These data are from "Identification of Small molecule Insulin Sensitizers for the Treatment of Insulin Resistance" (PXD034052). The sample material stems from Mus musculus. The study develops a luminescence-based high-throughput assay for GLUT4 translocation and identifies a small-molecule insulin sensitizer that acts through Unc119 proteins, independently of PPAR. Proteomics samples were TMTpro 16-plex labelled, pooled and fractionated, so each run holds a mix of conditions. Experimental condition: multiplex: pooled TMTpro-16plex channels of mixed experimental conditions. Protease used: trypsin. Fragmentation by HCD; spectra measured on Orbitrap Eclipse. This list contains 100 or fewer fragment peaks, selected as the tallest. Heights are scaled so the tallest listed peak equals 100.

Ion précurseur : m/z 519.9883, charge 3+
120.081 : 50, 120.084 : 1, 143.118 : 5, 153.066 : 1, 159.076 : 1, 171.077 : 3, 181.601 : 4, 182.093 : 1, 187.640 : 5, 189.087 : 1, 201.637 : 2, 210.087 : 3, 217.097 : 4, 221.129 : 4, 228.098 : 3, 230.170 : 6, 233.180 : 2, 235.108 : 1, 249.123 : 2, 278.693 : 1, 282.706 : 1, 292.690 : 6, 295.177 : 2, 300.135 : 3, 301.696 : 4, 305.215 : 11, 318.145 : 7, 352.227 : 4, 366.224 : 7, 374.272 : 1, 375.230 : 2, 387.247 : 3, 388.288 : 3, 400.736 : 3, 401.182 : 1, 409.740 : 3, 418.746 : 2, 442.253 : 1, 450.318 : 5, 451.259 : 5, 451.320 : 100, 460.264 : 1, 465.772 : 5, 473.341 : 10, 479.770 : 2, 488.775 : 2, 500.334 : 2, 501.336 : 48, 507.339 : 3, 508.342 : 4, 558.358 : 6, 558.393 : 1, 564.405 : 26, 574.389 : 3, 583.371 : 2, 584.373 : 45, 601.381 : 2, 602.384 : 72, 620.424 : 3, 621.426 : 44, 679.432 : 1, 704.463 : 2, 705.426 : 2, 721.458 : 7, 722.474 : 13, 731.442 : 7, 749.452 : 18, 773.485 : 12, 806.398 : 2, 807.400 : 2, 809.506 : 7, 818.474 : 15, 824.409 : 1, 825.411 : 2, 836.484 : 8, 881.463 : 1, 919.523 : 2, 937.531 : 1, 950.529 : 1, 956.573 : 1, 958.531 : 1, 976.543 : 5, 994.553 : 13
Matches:
- [TMTpro]-PVTFSTGIK[TMTpro] 0.99
Modified residues: a TMTpro tag on the N-terminus and a TMTpro tag on K9
Precursor mass error: +0.5 ppm
Intensity explained: 78%
Cleavages seen: 7 of 8
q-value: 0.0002
Source protein: CDK-activating kinase assembly factor MAT1 (Mnat1, P51949)
Taxon: Mus musculus
Measured neutral mass: 1556.943 Da
Fragment ions:
  120.081 imm F
  159.076 int TG
  171.077 int ST-H2O
  189.087 int ST
  217.097 int FS-H2O
  221.129 int TF-CO
  235.108 int FS
  249.123 int TF
  282.706 y2²⁺
  305.215 cleaved tag
  374.272 a1
  451.320 y1
  473.341 a2
  501.336 b2
  564.405 y2
  574.389 a3
  584.373 b3-H2O
  602.384 b3
  621.426 y3
  704.463 y4-H2O
  721.458 a4
  722.474 y4
  731.442 b4-H2O
  749.452 b4
  809.506 y5
  818.474 b5-H2O
  836.484 b5
  919.523 b6-H2O
  937.531 b6
  956.573 y6
  976.543 b7-H2O
  994.553 b7